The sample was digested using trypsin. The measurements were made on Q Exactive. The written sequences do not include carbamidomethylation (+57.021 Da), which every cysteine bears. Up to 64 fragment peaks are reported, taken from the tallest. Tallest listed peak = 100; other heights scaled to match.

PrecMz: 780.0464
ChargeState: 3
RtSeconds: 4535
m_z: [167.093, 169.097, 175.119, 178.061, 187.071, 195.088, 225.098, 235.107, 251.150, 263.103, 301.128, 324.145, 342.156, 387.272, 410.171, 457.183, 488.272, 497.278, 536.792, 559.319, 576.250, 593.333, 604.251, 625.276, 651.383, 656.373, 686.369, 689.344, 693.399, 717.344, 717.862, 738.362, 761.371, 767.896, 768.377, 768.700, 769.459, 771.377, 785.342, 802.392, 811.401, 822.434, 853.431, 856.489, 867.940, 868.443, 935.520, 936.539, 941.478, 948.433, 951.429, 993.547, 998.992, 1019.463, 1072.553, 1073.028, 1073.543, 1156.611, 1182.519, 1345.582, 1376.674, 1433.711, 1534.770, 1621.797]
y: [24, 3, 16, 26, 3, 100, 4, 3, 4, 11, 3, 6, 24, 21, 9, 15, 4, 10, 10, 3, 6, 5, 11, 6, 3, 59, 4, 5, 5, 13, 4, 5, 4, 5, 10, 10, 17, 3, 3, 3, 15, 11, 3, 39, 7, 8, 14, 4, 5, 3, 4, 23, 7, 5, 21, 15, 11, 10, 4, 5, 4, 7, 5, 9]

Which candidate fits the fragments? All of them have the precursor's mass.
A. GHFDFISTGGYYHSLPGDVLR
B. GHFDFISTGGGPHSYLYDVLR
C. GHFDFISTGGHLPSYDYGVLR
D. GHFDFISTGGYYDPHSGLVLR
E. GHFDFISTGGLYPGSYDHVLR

Result: A, GHFDFISTGGYYHSLPGDVLR.

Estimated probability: 0.99
Fragment assignments:
167.093 a2
175.119 y1
195.088 b2
225.098 internal HS
235.107 internal FD-CO
263.103 internal FD
301.128 internal YH
324.145 b3-H2O
342.156 b3
387.272 y3
410.171 internal FDF
457.183 b4
488.272 y9-H2O(2+)
497.278 y9(2+)
559.319 y5
604.251 b5
656.373 y6
769.459 y7
785.342 b14(2+)
802.392 y15-H2O(2+)
811.401 y15(2+)
856.489 y8
867.940 y16(2+)
868.443 y16(2+)+i
941.478 y17(2+)
993.547 y9
998.992 y18(2+)
1019.463 b10
1156.611 y10
1182.519 b11
1345.582 b12
1433.711 y13
1534.770 y14
1621.797 y15
Apparently also in the isolation window: GMGELHLEIYIER/2 at m/z 780.40, with b6 625.276, b7 738.362, y6 822.434, y7 935.520